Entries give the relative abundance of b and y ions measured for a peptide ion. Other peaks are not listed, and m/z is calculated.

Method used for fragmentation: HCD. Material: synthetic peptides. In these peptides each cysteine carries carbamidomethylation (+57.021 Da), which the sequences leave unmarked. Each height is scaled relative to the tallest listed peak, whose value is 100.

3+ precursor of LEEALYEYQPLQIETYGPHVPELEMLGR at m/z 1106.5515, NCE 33
175.119 13 y1
232.140 5 y2
243.134 39 b2
345.224 4 y3
372.177 24 b3
443.214 29 b4
476.265 10 y4
556.298 8 b5
605.308 6 y5
718.392 10 y6
719.361 6 b6
799.903 7 y14²⁺
847.434 3 y7
848.404 4 b7
864.425 6 y15²⁺
920.967 10 y16²⁺
944.487 100 y8
984.996 4 y17²⁺
1011.467 3 b8
1041.538 4 y18²⁺
1043.555 16 y9
1090.064 66 y19²⁺
1154.094 3 y20²⁺
1180.614 4 y10
1235.625 19 y21²⁺
1236.110 16 b21²⁺
1277.667 25 y11
1300.147 8 y22²⁺
1300.631 10 b22²⁺
1334.688 42 y12
1381.678 10 y23²⁺
1438.220 3 y24²⁺
1497.752 14 y13
1598.800 15 y14
1727.842 14 y15
1840.926 10 y16

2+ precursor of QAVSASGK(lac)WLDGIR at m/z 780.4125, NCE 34
175.119 27 y1
200.103 37 b2
288.203 2 y2
299.171 32 b3
345.224 83 y3
386.203 2 b4
460.251 17 y4
573.336 17 y5
601.294 3 b7
759.415 33 y6
959.531 11 y7
1016.552 41 y8
1103.584 73 y9
1174.621 38 y10
1261.654 100 y11
1360.722 39 y12
1431.759 6 y13

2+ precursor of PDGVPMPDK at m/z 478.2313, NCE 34
147.113 19 y1
213.087 32 b2
262.140 11 y2
270.108 46 b3
294.147 1 y5²⁺
359.193 100 y3
369.177 16 b4
466.230 4 b5
490.233 9 y4
587.286 48 y5
597.270 3 b6
686.354 3 y6
743.376 11 y7
809.350 6 b8
858.403 17 y8